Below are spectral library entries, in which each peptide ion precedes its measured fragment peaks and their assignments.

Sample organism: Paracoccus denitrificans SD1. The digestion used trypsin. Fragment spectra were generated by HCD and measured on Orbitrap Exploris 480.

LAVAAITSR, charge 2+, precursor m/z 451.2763
<pre>
788.462 ... 18 y8
717.425 ... 47 y7
688.344 ... 32
643.245 ... 5
618.357 ... 79 y6
573.317 ... 24
547.319 ... 50 y5
539.305 ... 4
529.201 ... 4
476.282 ... 20 y4
411.245 ... 6
400.162 ... 4
363.198 ... 15 y3
355.235 ... 5 b4
346.172 ... 5 y3-17
327.202 ... 4
312.179 ... 7
284.197 ... 17 b3
256.165 ... 4 int. AAI
242.150 ... 10 int. AVA
239.175 ... 8
215.139 ... 10 int. IT
187.144 ... 57 int. IT-28
185.128 ... 83 b2
175.119 ... 19 y1
171.113 ... 23 int. AV
157.133 ... 48 a2
143.118 ... 21 int. AV-28
136.076 ... 19
129.102 ... 4
120.081 ... 6
110.072 ... 12
101.071 ... 9
88.040 ... 4
86.097 ... 100 immonium L/I
84.045 ... 7
74.061 ... 5 immonium T
72.081 ... 67 immonium V
70.066 ... 40
68.707 ... 4
</pre>
How sure: 99%

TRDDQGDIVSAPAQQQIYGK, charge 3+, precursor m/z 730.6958
<pre>
1247.632 ... 8
1190.614 ... 24 y11
1158.539 ... 30 b11
1148.549 ... 11
1130.550 ... 11
1103.583 ... 8 y10
1087.501 ... 11 b10
1069.488 ... 16 b10-18
1032.546 ... 100 y9
1015.520 ... 6 y9-17
1000.473 ... 19 b9
935.493 ... 13 y8
928.373 ... 3
903.419 ... 8
901.400 ... 72 b8
864.453 ... 10 y7
829.415 ... 10
788.316 ... 93 b7
736.397 ... 8 y6
666.356 ... 14 int. PAQQQI
624.317 ... 10
608.341 ... 9 y5
574.782 ... 4
553.272 ... 11 int. PAQQQ
552.294 ... 8 y10(2+)
535.749 ... 8 b10-18(2+) 13C
535.249 ... 7 b10-18(2+)
516.777 ... 57 y9(2+)
488.208 ... 6 b4
451.203 ... 13 b8(2+)
437.207 ... 9
425.216 ... 8 int. PAQQ
394.662 ... 20 b7(2+)
367.197 ... 24 y3
297.156 ... 10 int. PAQ
282.180 ... 6
215.139 ... 8
204.134 ... 18 y2
187.144 ... 12
169.097 ... 11 int. AP
</pre>
How sure: 99%

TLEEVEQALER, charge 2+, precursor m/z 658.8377
<pre>
1102.537 ... 55 y9
1084.527 ... 7 y9-18
973.494 ... 31 y8
955.481 ... 4 y8-18
844.452 ... 29 y7
745.383 ... 36 y6
728.364 ... 2 y6-17
727.374 ... 3 y6-18
616.341 ... 16 y5
599.315 ... 2 y5-17
572.294 ... 2 b5
488.282 ... 12 y4
473.224 ... 9 b4
455.215 ... 2 b4-18
417.246 ... 8 y3
372.176 ... 2 int. LEE
358.160 ... 2 int. EEV
344.181 ... 11 b3
340.150 ... 4 int. EEV-18
326.172 ... 3 b3-18
312.154 ... 3
304.161 ... 7 y2
259.092 ... 11 int. EE
243.134 ... 4 int. LE
241.081 ... 3 int. EE-18
231.097 ... 3 int. EE-28
229.118 ... 3 int. EV
215.139 ... 41 b2
201.123 ... 1 int. EV-28
197.128 ... 2 b2-18
187.144 ... 100 a2
175.119 ... 10 y1
143.118 ... 3
122.506 ... 3
120.081 ... 1
108.167 ... 2
102.055 ... 4 immonium E
101.071 ... 5 immonium Q
97.366 ... 1
93.829 ... 1
</pre>
How sure: 99%